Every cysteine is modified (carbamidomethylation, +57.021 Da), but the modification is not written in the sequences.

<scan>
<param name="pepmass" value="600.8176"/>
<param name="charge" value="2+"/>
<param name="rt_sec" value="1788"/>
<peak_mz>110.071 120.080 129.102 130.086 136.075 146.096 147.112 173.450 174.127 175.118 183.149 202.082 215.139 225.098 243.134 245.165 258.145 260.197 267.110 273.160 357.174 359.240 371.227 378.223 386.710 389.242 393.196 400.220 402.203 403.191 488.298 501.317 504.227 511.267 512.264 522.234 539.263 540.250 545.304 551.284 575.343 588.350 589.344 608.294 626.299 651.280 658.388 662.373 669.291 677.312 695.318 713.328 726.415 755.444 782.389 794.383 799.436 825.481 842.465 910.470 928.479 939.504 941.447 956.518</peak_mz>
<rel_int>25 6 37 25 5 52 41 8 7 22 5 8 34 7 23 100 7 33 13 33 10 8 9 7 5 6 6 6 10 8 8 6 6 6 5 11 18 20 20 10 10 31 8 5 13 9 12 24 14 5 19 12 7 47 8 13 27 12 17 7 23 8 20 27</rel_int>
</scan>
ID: (+26)-VFEHSSVELK - 0.75
Measured neutral mass: 1199.621 Da
Annotated peaks: 110.071 is imm. H, 120.080 is imm. F, 129.102 is y1-18, 130.086 is y1-17, 147.112 is y1, 215.139 is int(EL-28), 225.098 is int(HS), 243.134 is int(EL), 245.165 is a2, 260.197 is y2, 267.110 is int(EH), 273.160 is b2, 371.227 is y3-18, 389.242 is y3, 400.220 is y7^2+, 402.203 is b3, 511.267 is a4, 539.263 is b4, 575.343 is y5, 608.294 is b5-18, 626.299 is b5, 662.373 is y6, 695.318 is b6-18, 713.328 is b6, 794.383 is b7-18, 799.436 is y7, 910.470 is y8-18, 928.479 is y8, 941.447 is b8

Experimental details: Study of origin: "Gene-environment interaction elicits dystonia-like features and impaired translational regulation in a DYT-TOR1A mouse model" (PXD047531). The sample was sourced from Mus musculus. Conditions of this sample: material: cerebral cortex; treatment: naive (no nerve injury); fraction: 5. The proteins underwent trypsin digestion. Instrument used: Orbitrap Fusion. Fragmentation used: HCD.